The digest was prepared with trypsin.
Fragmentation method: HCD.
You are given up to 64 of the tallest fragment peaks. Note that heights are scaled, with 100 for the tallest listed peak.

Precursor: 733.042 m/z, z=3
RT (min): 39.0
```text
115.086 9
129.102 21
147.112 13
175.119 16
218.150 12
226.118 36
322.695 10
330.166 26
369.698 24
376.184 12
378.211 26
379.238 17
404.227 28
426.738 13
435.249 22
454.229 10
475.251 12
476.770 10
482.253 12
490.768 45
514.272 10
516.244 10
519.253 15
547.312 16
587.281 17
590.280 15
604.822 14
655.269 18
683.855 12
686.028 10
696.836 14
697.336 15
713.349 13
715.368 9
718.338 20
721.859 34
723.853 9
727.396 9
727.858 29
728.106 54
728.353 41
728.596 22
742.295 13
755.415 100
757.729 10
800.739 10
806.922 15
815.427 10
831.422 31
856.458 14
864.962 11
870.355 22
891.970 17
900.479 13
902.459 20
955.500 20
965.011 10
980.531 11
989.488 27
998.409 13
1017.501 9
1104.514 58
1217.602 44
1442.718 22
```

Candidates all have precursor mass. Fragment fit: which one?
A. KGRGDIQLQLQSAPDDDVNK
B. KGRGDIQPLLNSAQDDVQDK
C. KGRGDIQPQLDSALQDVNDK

C = KGRGDIQPQLDSALQDVNDK.

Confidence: 99%
Marked peaks:
129.102,y1-H2O
147.112,y1
226.118,internal QP
369.698,b7-NH3(2+)
376.184,y3
378.211,b7(2+)
426.738,b8(2+)
454.229,internal DIQP
475.251,y4
482.253,b9-NH3(2+)
490.768,b9(2+)
514.272,b5
547.312,b10(2+)
590.280,y5
604.822,b11(2+)
683.855,b13(2+)
713.349,y13-NH3(2+)
718.338,y6
721.859,y13(2+)
755.415,b7
831.422,y7
902.459,y8
980.531,b9
989.488,y9
1017.501,b19-NH3(2+)
1104.514,y10
1217.602,y11
1442.718,y13